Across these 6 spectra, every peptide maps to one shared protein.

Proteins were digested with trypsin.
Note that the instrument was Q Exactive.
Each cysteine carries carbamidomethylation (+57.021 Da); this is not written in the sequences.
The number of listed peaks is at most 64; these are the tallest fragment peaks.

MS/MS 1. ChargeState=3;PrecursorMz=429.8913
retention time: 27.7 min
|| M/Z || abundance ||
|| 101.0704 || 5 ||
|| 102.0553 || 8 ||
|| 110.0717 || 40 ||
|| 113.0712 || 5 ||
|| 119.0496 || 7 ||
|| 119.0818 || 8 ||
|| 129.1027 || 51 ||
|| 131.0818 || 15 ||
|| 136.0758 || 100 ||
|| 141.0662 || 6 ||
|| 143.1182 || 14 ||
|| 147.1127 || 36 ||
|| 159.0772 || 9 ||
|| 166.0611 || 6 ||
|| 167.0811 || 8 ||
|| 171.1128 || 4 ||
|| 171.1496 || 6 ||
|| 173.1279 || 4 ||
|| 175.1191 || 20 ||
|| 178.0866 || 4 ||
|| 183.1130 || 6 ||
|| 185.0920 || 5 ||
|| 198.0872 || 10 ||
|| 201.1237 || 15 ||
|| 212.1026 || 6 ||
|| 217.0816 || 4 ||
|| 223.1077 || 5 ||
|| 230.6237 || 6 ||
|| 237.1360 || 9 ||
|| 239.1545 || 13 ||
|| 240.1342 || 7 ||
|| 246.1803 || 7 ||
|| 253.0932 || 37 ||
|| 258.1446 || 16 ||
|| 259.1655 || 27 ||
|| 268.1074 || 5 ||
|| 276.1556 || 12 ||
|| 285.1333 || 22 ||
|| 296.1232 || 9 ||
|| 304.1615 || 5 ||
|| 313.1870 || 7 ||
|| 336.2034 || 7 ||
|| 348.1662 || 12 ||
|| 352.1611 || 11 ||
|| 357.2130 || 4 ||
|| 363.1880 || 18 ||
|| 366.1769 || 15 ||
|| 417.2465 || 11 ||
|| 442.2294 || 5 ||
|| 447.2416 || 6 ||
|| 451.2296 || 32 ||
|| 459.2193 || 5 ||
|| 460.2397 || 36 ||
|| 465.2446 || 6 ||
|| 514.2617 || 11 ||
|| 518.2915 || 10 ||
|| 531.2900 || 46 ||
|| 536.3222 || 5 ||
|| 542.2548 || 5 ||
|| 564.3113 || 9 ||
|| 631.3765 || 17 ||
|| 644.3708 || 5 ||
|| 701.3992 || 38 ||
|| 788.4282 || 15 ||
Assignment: VVHDIYTPSEK
Confidence in the match: 0.99
Matched peaks: imm. E = 102.0553, imm. H = 110.0717, y(1)-H2O+ = 129.1027, imm. Y = 136.0758, y(1)+ = 147.1127, a(2)+ = 171.1496, y(4)++ = 230.6237, y(2)-H2O+ = 258.1446, y(2)+ = 276.1556, b(3)+ = 336.2034, VHD internal = 352.1611, y(3)+ = 363.1880, HDI internal = 366.1769, y(4)-H2O+ = 442.2294, b(4)+ = 451.2296, y(4)+ = 460.2397, VHDI internal = 465.2446, a(5)+ = 536.3222, b(5)+ = 564.3113

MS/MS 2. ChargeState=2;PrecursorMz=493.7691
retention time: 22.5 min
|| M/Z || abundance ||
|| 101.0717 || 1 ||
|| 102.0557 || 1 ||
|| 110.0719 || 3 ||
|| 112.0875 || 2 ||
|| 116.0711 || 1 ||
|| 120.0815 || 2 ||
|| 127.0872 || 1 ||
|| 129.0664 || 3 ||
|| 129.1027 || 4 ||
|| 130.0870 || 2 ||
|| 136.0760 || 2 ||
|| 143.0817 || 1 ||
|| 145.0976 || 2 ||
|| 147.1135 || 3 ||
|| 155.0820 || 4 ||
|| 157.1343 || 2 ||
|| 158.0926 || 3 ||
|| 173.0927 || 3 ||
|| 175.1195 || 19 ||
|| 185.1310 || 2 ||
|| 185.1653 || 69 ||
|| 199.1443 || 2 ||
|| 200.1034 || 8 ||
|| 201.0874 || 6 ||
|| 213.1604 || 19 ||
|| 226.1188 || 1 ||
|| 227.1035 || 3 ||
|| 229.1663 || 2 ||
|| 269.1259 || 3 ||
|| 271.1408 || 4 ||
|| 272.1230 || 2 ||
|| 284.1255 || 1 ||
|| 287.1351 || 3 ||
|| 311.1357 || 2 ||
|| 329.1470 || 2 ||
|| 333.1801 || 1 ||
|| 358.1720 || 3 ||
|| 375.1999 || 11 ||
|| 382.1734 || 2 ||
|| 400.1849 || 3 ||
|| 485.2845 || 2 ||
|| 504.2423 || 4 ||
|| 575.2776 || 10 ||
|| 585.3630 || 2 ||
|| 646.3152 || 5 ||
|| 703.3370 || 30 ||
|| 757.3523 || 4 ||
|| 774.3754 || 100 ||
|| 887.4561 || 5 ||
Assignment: VIAGAAEAER
Confidence in the match: 0.99
Matched peaks: AG-CO internal = 101.0717, imm. E = 102.0557, imm. R-NH3 = 112.0875, AG internal = 129.0664, AA internal = 143.0817, y(1)-NH3+ = 158.0926, AE-CO internal = 173.0927, y(1)+ = 175.1195, a(2)+ = 185.1653, AGA internal = 200.1034, AE internal = 201.0874, b(2)+ = 213.1604, AGAA internal = 271.1408, AAE internal = 272.1230, y(2)-NH3+ = 287.1351, GAAE internal = 329.1470, y(3)-NH3+ = 358.1720, y(3)+ = 375.1999, y(4)+ = 504.2423, y(5)+ = 575.2776, y(6)+ = 646.3152, y(7)+ = 703.3370, y(8)-NH3+ = 757.3523, y(8)+ = 774.3754, y(9)+ = 887.4561

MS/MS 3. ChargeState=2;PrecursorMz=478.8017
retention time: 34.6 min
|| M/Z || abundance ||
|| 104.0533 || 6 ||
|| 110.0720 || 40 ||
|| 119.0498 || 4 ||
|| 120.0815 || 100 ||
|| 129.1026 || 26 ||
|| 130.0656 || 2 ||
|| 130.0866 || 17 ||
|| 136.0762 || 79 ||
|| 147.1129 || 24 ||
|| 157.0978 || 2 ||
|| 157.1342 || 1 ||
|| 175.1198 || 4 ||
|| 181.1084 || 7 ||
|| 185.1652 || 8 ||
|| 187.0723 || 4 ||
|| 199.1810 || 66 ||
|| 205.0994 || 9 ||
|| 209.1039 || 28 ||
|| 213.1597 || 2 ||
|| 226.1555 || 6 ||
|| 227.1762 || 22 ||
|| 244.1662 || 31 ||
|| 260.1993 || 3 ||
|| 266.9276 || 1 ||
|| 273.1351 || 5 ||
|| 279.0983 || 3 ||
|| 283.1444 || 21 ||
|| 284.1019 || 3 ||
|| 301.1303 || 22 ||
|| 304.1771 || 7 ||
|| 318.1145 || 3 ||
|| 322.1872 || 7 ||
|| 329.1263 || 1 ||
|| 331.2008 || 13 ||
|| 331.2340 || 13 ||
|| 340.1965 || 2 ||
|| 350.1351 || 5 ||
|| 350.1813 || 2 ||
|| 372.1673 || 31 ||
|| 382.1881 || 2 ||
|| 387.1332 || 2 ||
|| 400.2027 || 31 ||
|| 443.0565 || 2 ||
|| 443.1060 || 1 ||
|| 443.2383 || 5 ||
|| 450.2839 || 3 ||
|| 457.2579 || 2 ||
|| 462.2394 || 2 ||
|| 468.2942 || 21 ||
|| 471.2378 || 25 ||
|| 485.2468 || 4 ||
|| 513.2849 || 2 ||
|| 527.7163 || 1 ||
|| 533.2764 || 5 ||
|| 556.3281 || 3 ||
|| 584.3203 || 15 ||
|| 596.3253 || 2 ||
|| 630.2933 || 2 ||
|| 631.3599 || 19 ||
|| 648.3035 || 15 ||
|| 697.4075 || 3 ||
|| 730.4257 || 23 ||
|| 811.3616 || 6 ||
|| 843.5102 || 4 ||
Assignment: LLVYHALK
Confidence in the match: 0.99
Matched peaks: imm. H = 110.0720, y(1)-H2O+ = 129.1026, y(1)-NH3+ = 130.0866, imm. Y = 136.0762, y(1)+ = 147.1129, HA-CO internal = 181.1084, LV-CO internal = 185.1652, a(2)+ = 199.1810, HA internal = 209.1039, LV internal = 213.1597, b(2)+ = 227.1762, y(2)+ = 260.1993, YH-CO internal = 273.1351, YH internal = 301.1303, HAL internal = 322.1872, y(3)+ = 331.2340, b(6)-H2O++ = 340.1965, YHA internal = 372.1673, y(4)-H2O+ = 450.2839, y(4)+ = 468.2942, VYHA internal = 471.2378, LVYH internal = 513.2849, y(5)+ = 631.3599, b(6)+ = 697.4075, y(6)+ = 730.4257, y(7)+ = 843.5102
Probable second peptide in the scan: FYDAMSPK [z=2] - y(2)+ = 244.1662, y(3)+ = 331.2008, y(4)+ = 462.2394, y(5)+ = 533.2764, y(6)+ = 648.3035

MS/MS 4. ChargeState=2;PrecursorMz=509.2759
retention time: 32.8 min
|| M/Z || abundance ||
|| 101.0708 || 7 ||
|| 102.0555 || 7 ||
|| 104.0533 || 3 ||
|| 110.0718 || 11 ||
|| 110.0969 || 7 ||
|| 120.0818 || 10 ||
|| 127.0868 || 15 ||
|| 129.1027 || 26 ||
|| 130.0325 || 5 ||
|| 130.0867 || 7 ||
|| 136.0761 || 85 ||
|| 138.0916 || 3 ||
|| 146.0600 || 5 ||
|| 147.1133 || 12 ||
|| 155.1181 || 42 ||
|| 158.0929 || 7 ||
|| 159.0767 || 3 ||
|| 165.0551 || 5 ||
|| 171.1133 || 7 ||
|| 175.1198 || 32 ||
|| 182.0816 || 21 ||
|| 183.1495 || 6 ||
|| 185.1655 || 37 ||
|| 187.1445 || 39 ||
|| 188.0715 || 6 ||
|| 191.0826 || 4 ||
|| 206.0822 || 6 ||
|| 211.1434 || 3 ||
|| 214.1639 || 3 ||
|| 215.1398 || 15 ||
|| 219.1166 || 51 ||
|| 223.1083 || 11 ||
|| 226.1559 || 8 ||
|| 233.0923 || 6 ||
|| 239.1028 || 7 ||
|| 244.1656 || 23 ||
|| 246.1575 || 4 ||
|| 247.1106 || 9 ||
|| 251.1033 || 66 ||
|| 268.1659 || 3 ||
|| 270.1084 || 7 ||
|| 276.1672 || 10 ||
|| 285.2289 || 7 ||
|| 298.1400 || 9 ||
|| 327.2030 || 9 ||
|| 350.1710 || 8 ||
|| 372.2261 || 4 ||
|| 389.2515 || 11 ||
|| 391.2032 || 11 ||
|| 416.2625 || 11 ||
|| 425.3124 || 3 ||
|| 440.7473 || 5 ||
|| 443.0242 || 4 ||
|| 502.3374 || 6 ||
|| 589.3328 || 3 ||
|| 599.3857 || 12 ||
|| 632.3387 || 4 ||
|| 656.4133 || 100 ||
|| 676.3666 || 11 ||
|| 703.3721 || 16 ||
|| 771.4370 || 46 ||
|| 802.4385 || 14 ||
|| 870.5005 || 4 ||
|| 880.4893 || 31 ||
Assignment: M[+15.9949]VDGPIITR
Confidence in the match: 0.99
Matched peaks: imm. M = 104.0533, y(1)-NH3+ = 158.0929, y(1)+ = 175.1198, a(2)+ = 219.1166, b(2)+ = 247.1106, GPI internal = 268.1659, DGP internal = 270.1084, y(2)+ = 276.1672, b(3)-CH4SO+ = 298.1400, y(3)-NH3+ = 372.2261, y(3)+ = 389.2515, y(4)+ = 502.3374, y(5)+ = 599.3857, y(6)+ = 656.4133, y(7)+ = 771.4370, y(8)+ = 870.5005
Probable second peptide in the scan: TLVATDVAAR [z=2] - b(2)+ = 215.1398, y(2)+ = 246.1575, y(4)+ = 416.2625, y(6)+ = 632.3387, y(7)+ = 703.3721, y(8)+ = 802.4385

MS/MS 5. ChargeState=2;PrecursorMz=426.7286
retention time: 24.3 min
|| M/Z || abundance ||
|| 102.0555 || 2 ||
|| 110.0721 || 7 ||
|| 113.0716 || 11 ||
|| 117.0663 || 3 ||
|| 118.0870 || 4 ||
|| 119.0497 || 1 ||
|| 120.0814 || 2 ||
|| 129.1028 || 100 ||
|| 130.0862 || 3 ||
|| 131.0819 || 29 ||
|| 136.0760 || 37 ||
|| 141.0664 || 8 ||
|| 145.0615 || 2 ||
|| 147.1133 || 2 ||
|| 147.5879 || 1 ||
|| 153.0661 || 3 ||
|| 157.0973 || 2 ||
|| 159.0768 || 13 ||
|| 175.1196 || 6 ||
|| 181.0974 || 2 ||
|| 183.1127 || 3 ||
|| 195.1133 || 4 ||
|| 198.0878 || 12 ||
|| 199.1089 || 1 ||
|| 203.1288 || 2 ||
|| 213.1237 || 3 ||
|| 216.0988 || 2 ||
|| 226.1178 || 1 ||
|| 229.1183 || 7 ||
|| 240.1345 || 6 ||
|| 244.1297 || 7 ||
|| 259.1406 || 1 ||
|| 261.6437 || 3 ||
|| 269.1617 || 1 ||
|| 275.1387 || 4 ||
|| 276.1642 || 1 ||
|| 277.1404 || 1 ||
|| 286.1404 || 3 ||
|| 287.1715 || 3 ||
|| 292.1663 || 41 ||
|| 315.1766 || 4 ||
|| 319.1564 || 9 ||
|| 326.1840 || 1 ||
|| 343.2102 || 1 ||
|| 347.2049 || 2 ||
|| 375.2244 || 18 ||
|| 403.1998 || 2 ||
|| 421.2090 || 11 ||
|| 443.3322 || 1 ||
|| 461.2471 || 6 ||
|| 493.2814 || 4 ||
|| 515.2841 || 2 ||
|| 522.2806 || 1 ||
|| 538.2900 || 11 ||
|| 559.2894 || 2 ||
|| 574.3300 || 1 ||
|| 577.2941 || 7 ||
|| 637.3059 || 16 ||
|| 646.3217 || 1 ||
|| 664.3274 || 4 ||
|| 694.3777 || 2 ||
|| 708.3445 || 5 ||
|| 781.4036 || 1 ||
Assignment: ASGVYKEV
Confidence in the match: 0.99
Matched peaks: imm. E = 102.0555, y(1)+ = 118.0870, a(2)+ = 131.0819, imm. Y = 136.0760, b(2)-H2O+ = 141.0664, b(2)+ = 159.0768, b(3)-H2O+ = 198.0878, b(3)+ = 216.0988, SGV-H2O internal = 226.1178, y(2)-H2O+ = 229.1183, SGV internal = 244.1297, y(3)+ = 375.2244, YKE-H2O internal = 403.1998, YKE internal = 421.2090, y(4)+ = 538.2900, y(6)+ = 694.3777, y(7)+ = 781.4036

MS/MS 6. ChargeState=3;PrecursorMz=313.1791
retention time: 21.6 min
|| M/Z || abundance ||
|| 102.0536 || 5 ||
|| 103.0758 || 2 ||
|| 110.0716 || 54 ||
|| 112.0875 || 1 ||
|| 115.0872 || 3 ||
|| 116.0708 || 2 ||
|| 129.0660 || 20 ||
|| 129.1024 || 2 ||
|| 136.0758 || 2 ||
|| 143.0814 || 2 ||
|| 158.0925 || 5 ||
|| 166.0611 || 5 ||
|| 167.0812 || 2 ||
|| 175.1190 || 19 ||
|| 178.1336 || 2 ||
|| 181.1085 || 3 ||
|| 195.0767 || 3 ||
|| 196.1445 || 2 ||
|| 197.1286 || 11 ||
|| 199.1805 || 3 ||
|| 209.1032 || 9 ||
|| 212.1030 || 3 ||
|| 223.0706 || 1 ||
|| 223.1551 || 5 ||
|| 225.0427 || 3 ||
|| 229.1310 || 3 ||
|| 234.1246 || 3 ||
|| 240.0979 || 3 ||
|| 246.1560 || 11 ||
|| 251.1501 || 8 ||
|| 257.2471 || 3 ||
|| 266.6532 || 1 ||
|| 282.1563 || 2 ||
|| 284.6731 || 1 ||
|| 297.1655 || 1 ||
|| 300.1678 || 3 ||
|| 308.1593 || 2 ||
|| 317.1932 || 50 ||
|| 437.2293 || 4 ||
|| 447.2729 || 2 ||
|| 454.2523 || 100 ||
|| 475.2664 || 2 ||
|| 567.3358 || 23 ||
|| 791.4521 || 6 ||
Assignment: EQILHAAR
Confidence in the match: 0.99
Matched peaks: a(1)+ = 102.0536, imm. H = 110.0716, imm. R-NH3 = 112.0875, AA-CO internal = 115.0872, AA internal = 143.0814, y(1)-NH3+ = 158.0925, y(1)+ = 175.1190, HA-CO internal = 181.1085, HA internal = 209.1032, LH-CO internal = 223.1551, y(2)-NH3+ = 229.1310, b(2)-H2O+ = 240.0979, y(2)+ = 246.1560, LH internal = 251.1501, y(3)-NH3+ = 300.1678, y(3)+ = 317.1932, y(4)-NH3+ = 437.2293, y(4)+ = 454.2523, y(5)+ = 567.3358, y(7)-NH3+ = 791.4521

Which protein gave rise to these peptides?
Citrate lyase subunit beta (citE, A0A0B7GXI8, Treponema phagedenis).

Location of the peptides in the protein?
LLVYHALK (51-58), EQILHAAR (180-187), VVHDIYTPSEK (232-242), VIAGAAEAER (250-259), MVDGPIITR (271-279), ASGVYKEV (289-296).

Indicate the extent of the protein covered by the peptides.
They cover 18% of the protein, 54 of its 296 residues.